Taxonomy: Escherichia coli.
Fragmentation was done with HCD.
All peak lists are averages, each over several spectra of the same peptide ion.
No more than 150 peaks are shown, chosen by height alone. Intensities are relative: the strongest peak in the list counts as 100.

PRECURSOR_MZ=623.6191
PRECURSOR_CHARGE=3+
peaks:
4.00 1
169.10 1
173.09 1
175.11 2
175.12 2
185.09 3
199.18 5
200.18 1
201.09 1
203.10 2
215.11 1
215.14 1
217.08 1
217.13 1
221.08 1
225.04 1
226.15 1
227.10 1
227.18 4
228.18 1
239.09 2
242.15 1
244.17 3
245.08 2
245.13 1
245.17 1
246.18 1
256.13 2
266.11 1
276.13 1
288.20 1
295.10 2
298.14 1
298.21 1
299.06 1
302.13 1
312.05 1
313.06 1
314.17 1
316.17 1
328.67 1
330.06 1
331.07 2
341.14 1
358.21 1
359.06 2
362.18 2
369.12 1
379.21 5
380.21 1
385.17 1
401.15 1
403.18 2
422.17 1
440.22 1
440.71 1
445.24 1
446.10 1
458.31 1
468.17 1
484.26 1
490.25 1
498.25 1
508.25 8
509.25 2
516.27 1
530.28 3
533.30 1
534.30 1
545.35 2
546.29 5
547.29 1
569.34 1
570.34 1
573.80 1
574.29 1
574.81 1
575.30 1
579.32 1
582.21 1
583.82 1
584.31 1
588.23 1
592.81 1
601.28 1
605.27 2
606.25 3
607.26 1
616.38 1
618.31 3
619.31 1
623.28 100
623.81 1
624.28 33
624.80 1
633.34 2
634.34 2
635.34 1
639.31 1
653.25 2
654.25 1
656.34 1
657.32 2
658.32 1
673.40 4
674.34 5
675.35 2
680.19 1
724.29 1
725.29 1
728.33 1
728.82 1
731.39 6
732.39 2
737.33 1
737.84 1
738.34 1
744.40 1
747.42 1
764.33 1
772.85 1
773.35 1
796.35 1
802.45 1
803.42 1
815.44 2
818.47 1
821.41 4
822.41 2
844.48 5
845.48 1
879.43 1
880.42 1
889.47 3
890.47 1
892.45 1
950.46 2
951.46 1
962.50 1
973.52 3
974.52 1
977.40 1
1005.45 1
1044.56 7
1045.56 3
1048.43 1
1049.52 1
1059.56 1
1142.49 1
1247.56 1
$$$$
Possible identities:
* IIAPEGS(ph)DNAFQTSNPK	very high
Mods: phosphorylation on S7 | Elemental formula: C77H122N21O31P | Theoretical neutral mass: 1867.8353 Da | Cleavages seen: 9 of 16 | From protein: Glutamate synthase [NADPH] small chain (gltD, P09832) | Position in protein: 422-438
Peaks accounted for: 546.29 (y_5); 674.34 (y_6); 199.18 (a_2); 227.18 (b_2); 821.41 (y_7); 244.17 (y_2); 657.32 (y_6-NH3); 950.46 (b_10-H3PO4); 822.41 (y_7 13C); 675.35 (y_6 13C); 737.33 (y_14-H3PO4(2+)); 445.24 (y_4); 298.21 (b_3); 879.43 (b_9-H3PO4); 737.84 (y_14-H3PO4(2+) 13C); 656.34 (y_6-H2O); 547.29 (y_5 13C); 358.21 (y_3); 977.40 (b_9); 773.35 (y_15-H3PO4(2+) 13C); 951.46 (b_10-H3PO4 13C); 892.45 (y_8); 1048.43 (b_10); 738.34 (y_14-H3PO4(2+) 13C2); 658.32 (y_6-NH3 13C); 680.19 (PEGS(ph)DN internal); 880.42 (b_9-H3PO4 13C); 328.67 (y_6-H2O(2+)); 228.18 (b_2 13C); 772.85 (y_15-H3PO4(2+)); 1247.56 (y_12-H3PO4); 226.15 (y_2-H2O); 200.18 (a_2 13C); 245.17 (y_2 13C); 298.14 (APE internal)